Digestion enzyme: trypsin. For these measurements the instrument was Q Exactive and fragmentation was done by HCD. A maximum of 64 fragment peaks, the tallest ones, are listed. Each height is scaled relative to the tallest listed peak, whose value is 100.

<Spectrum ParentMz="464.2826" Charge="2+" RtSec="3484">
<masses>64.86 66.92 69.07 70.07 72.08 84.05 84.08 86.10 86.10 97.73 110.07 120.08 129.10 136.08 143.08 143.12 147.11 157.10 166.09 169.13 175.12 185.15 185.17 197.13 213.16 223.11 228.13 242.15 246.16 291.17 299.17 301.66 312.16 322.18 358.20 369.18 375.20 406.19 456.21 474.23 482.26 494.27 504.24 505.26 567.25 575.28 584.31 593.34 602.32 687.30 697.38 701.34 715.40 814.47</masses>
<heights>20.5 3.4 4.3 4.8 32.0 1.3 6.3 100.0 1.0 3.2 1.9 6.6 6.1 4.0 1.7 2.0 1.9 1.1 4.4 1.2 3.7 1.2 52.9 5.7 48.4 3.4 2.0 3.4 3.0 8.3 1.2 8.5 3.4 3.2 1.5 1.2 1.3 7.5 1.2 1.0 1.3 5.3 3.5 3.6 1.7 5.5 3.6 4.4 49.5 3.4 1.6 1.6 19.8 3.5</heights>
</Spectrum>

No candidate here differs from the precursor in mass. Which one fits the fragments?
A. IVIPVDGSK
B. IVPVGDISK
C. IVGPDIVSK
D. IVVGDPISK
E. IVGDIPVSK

The answer is A. Counting the matched b and y ions gives 10 for A, 5 for B, 6 for C, 5 for D and 5 for E.

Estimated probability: 0.99
Assigned peaks:
| m/z | ion |
|---|---|
| 86.10 | imm L/I |
| 185.17 | a_2 |
| 602.32 | y_6 |
| 213.16 | b_2 |
| 72.08 | imm V |
| 715.40 | y_7 |
| 301.66 | y_6++ |
| 291.17 | y_3 |
| 406.19 | y_4 |
| 84.08 | imm K-NH3 |
| 129.10 | y_1-H2O |
| 197.13 | int. PV |
| 70.07 | imm P |
| 505.26 | y_5 |
| 584.31 | y_6-H2O |
| 814.47 | y_8 |
| 312.16 | int. PVD |
| 147.11 | y_1 |
| 358.20 | y_7++ |
| 369.18 | int. PVDG |
| 456.21 | int. PVDGS |
| 169.13 | int. PV-CO |